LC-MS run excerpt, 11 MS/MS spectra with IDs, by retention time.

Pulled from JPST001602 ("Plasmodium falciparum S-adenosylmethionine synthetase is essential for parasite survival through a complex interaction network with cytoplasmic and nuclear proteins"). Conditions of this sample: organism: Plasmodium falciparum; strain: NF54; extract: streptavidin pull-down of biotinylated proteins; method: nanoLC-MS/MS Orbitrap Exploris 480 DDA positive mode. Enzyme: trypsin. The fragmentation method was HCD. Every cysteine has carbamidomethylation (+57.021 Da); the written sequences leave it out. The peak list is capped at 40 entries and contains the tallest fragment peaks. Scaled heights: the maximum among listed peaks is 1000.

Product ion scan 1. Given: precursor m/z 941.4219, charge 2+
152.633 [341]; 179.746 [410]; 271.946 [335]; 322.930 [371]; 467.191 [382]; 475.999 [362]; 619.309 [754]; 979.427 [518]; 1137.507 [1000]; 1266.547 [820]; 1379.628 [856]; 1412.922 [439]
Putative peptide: ESNTALESAGTSN(+0.98)EVSER
ID confidence: 90%
Modified residues: deamidation on N13; Chemical formula: C73H120N22O36; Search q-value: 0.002
Fragment annotation:
619.309 → y5
979.427 → y9
1137.507 → y11
1266.547 → y12
1379.628 → y13

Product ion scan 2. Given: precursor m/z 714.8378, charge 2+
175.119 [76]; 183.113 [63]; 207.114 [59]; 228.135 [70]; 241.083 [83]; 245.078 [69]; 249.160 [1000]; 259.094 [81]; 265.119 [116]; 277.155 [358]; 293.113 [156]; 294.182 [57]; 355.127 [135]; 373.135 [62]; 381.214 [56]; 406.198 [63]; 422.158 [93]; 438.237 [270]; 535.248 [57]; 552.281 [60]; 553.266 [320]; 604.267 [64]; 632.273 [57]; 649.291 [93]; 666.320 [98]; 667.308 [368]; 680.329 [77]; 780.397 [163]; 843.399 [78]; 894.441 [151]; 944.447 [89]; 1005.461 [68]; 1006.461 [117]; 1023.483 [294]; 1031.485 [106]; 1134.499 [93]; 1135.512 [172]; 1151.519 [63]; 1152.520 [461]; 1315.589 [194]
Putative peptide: IYEENLNN(+0.98)GSFK
ID confidence: 90%
Alternative assignments: IYEENLN(+0.98)NGSFK - 5%
Too few site-determining ions to place the modification firmly.
Modified residues: deamidation on N8; Chemical formula: C63H93N15O23
Fragment annotation under the best match:
228.135 → int(NL)
241.083 → int(EE-H2O)
249.160 → a2
259.094 → int(EE)
265.119 → int(YE-CO)
277.155 → b2
293.113 → int(YE)
294.182 → y2
381.214 → y3
406.198 → b3
422.158 → int(YEE)
438.237 → y4
535.248 → b4
553.266 → y5
632.273 → b5-NH3
649.291 → b5
667.308 → y6
780.397 → y7
894.441 → y8
1005.461 → y9-H2O
1006.461 → y9-NH3
1023.483 → y9
1134.499 → y10-H2O
1135.512 → b10
1152.520 → y10
1315.589 → y11

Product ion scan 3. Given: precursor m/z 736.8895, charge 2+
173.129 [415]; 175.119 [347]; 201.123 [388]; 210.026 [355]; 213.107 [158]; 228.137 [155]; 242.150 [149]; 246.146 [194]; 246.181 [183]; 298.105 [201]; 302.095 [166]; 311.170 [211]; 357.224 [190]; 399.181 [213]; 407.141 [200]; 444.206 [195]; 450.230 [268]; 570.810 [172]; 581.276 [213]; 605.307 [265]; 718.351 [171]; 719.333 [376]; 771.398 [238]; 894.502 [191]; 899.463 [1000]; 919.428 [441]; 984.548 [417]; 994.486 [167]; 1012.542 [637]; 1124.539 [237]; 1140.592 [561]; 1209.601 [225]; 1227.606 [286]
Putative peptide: SLRPTSEQLQSLN
ID confidence: 99%
Modified residues: none; Chemical formula: C61H105N19O23; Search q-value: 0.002
Fragment annotation:
173.129 → a2
201.123 → b2
242.150 → int(QL)
246.146 → y2
357.224 → b3
444.206 → y4-NH3
450.230 → b8^2
570.810 → b10^2
605.307 → b11-H2O^2
771.398 → b7
899.463 → b8
984.548 → a9
1012.542 → b9
1140.592 → b10
1209.601 → b11-H2O

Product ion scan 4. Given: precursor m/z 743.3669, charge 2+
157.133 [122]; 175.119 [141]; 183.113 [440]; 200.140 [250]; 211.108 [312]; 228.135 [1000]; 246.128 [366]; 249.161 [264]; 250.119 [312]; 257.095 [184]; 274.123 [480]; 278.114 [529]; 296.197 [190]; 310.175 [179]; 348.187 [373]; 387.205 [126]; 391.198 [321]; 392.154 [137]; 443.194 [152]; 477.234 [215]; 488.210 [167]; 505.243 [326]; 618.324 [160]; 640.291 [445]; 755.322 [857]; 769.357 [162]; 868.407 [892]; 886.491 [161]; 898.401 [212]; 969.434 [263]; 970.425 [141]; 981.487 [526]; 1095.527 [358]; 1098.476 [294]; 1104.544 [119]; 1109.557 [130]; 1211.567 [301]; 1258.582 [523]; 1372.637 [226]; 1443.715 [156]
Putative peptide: INYNLIDYENSK
ID confidence: 99%
Modified residues: none; Chemical formula: C66H100N16O23; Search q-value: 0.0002
Fragment annotation:
200.140 → a2
211.108 → b2-NH3
228.135 → b2
250.119 → int(NY-CO)
278.114 → int(NY)
348.187 → y3
391.198 → b3
392.154 → int(NYN)
477.234 → y4
488.210 → b4-NH3
505.243 → b4
618.324 → b5
640.291 → y5
755.322 → y6
868.407 → y7
981.487 → y8
1095.527 → y9
1258.582 → y10
1372.637 → y11

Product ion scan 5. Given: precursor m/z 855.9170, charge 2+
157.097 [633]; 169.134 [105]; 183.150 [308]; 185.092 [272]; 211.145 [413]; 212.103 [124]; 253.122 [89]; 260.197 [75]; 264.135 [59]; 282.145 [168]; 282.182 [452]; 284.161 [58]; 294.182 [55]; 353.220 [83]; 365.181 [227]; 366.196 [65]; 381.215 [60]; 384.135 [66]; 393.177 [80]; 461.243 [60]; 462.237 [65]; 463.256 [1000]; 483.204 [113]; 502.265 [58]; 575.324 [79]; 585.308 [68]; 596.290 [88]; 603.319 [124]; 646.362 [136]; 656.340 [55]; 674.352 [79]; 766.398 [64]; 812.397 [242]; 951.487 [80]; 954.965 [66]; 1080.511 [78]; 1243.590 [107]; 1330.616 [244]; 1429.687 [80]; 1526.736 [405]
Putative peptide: SPPVSYEANYEDVIK
ID confidence: 99%
Modified residues: none; Chemical formula: C77H115N17O27; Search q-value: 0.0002
Fragment annotation:
157.097 → a2
185.092 → b2
260.197 → y2
264.135 → b3-H2O
282.145 → b3
284.161 → int(PVS)
294.182 → int(PPV)
353.220 → a4
381.215 → b4
766.398 → y6
812.397 → y14^2
951.487 → y8
1243.590 → y10
1330.616 → y11
1429.687 → y12
1526.736 → y13

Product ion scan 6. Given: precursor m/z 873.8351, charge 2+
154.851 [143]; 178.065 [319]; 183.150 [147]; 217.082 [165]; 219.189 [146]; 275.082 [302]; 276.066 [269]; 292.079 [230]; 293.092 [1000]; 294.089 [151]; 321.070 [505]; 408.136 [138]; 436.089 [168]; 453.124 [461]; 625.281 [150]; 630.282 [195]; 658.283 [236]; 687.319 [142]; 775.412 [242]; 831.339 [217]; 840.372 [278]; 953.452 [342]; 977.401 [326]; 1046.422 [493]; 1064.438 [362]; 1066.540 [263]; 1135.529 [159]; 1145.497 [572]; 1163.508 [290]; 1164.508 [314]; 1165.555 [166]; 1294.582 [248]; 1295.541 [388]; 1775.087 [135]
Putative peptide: DEYLHGDFSVMCCN
ID confidence: 99%
Modified residues: only the fixed ones; Chemical formula: C72H103N19O26S3; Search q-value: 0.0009
Fragment annotation:
217.082 → a2
275.082 → y2-H2O
276.066 → y2-NH3
292.079 → int(MC)
293.092 → y2
321.070 → int(CC)
408.136 → b3
436.089 → y3-NH3
453.124 → y3
658.283 → b5
977.401 → b8
1046.422 → b9-H2O
1064.438 → b9
1145.497 → b10-H2O
1163.508 → b10
1164.508 → b10 13C

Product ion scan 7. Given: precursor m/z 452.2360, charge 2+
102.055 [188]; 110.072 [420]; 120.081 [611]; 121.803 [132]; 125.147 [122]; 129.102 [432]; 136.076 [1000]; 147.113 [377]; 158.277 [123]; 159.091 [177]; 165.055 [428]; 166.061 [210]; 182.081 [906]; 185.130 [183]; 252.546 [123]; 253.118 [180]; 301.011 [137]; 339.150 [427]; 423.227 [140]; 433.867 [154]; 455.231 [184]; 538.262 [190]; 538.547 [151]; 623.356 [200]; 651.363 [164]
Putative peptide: KFDFIAY
ID confidence: 90%
Modified residues: none; Chemical formula: C46H62N8O11; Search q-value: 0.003
Fragment annotation:
120.081 → Imm-F
136.076 → Imm-Y
182.081 → y1
185.130 → int(IA)
253.118 → y2
538.262 → b4
623.356 → a5
651.363 → b5

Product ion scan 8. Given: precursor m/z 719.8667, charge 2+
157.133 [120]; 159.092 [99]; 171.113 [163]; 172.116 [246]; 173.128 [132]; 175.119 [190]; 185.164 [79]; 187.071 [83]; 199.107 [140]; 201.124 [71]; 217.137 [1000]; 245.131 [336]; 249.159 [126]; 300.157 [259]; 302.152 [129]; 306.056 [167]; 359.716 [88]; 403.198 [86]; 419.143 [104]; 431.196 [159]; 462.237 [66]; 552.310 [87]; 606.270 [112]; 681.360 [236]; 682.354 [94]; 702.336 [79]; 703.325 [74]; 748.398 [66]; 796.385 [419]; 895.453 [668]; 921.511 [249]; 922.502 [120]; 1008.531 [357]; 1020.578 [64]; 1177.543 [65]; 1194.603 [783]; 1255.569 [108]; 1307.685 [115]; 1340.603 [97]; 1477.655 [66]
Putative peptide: MLGEIVDEYTIR
ID confidence: 99%
Modified residues: none; Chemical formula: C63H103N15O21S; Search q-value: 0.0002
Fragment annotation:
171.113 → int(LG)
175.119 → y1
187.071 → int(GE)
217.137 → a2
245.131 → b2
300.157 → int(LGE)
302.152 → b3
431.196 → b4
552.310 → y4
681.360 → y5
796.385 → y6
895.453 → y7
1008.531 → y8
1194.603 → y10
1307.685 → y11

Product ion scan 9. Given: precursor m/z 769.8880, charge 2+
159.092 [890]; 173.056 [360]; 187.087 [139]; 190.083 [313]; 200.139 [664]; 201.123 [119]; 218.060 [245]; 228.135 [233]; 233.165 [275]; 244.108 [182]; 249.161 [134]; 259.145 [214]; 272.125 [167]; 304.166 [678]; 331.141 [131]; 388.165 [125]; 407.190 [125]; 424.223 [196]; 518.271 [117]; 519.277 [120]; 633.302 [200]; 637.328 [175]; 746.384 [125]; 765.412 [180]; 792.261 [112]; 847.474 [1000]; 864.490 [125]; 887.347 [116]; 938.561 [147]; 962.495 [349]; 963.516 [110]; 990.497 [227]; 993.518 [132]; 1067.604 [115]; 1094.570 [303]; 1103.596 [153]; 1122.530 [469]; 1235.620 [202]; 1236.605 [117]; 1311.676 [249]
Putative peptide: GDVYIMILDTQNR selected as M+1
ID confidence: 90%
Modified residues: none; Chemical formula: C66H108N18O22S; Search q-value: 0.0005
Fragment annotation:
173.056 → b2
272.125 → b3
518.271 → y4
519.277 → y4 13C
633.302 → y5
746.384 → y6
1103.596 → y9
Another precursor seems to contribute: GVFLCDPLNVNYK, charge 2, m/z 769.89; its peaks: b3 304.166, y3 424.223, y7 847.474, y8 962.495, y9 1122.530, y10 1235.620

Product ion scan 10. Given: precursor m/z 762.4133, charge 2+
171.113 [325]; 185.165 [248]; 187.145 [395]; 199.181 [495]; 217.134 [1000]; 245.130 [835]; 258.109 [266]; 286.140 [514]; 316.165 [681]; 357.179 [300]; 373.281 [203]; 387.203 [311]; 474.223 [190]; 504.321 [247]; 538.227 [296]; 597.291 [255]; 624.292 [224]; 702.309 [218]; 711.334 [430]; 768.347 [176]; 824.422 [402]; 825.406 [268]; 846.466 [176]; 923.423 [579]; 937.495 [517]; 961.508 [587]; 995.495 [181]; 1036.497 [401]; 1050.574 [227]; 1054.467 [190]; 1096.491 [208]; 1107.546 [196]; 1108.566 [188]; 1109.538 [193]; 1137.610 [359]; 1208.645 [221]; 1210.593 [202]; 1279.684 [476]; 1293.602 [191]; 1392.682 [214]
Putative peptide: PFAASIIISSFNEK
ID confidence: 99%
Modified residues: none; Chemical formula: C71H110N16O21; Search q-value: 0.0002
Fragment annotation:
217.134 → a2
245.130 → b2
316.165 → b3
387.203 → b4
624.292 → y5
711.334 → y6
824.422 → y7
937.495 → y8
1050.574 → y9
1137.610 → y10
1208.645 → y11
1279.684 → y12

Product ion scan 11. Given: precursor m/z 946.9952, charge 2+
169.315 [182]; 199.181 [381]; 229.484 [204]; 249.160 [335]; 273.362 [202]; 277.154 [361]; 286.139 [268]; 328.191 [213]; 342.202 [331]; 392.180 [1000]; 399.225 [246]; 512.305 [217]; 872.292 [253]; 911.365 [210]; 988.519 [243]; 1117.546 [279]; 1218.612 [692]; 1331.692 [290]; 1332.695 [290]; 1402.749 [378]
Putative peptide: LYDVAITEDELEELLK
ID confidence: 90%
Modified residues: none; Chemical formula: C85H137N17O31; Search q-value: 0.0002
Fragment annotation:
249.160 → a2
277.154 → b2
286.139 → int(DVA)
392.180 → b3
399.225 → int(DVAI)
988.519 → y8
1117.546 → y9
1218.612 → y10
1331.692 → y11
1332.695 → y11 13C
1402.749 → y12